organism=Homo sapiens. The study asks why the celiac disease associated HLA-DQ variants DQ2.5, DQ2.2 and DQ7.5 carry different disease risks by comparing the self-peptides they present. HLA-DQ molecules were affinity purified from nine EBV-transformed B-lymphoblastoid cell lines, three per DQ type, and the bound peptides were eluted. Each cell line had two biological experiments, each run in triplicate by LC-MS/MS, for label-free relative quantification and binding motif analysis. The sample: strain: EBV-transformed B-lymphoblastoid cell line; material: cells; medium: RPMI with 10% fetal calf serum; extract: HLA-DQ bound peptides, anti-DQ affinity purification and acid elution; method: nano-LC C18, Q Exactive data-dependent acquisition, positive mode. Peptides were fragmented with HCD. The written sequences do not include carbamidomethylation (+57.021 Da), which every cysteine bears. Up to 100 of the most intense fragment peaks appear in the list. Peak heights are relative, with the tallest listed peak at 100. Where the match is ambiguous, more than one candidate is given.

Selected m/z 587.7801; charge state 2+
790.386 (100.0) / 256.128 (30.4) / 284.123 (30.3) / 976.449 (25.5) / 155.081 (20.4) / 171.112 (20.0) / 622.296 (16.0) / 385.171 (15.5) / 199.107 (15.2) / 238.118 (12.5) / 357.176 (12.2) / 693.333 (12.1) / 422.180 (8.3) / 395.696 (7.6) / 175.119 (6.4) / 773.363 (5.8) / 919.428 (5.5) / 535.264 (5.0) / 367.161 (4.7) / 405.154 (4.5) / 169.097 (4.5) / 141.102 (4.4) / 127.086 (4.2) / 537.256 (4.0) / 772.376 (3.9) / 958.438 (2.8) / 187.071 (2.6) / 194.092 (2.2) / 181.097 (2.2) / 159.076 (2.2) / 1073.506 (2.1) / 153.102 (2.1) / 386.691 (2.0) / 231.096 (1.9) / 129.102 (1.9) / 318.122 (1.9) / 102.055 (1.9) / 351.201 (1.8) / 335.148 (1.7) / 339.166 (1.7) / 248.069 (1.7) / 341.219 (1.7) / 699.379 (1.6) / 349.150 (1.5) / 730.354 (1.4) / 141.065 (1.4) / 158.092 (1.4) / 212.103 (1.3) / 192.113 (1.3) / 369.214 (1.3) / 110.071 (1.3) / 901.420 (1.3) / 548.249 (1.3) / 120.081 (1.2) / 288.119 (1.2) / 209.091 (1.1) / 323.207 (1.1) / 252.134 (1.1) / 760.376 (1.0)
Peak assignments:
y1: 175.12
y2: 335.15
y3: 422.18
y4: 535.26
y5: 622.30
y6: 693.33
y7: 790.39
y7 2+: 395.70
y8: 919.43
y9: 976.45
y10: 1073.51
y10 2+: 537.26
b2: 199.11
b3: 256.13
b4: 385.17
y1-NH3: 158.09
y2-NH3: 318.12
y3-NH3: 405.15
y7-H2O: 772.38
y7-NH3: 773.36
y7-H2O 2+: 386.69
y8-H2O: 901.42
y9-H2O: 958.44
b2-H2O: 181.10
b3-H2O: 238.12
b4-H2O: 367.16
a2: 171.11
a4: 357.18
internal PG-CO: 127.09
internal AS-H2O: 141.07
internal PA-CO: 141.10
internal PG: 155.08
internal AS: 159.08
internal PA: 169.10
internal GE: 187.07
internal SC: 248.07
internal PGE: 284.12
internal PASI: 369.21
immonium E: 102.06
Candidates:
- TPGEPASISCR: 99%
PTMs: only the fixed ones; Elemental formula: C47H79N15O18S; Monoisotopic mass: 1173.5448 Da; Measured neutral mass: 1173.546 Da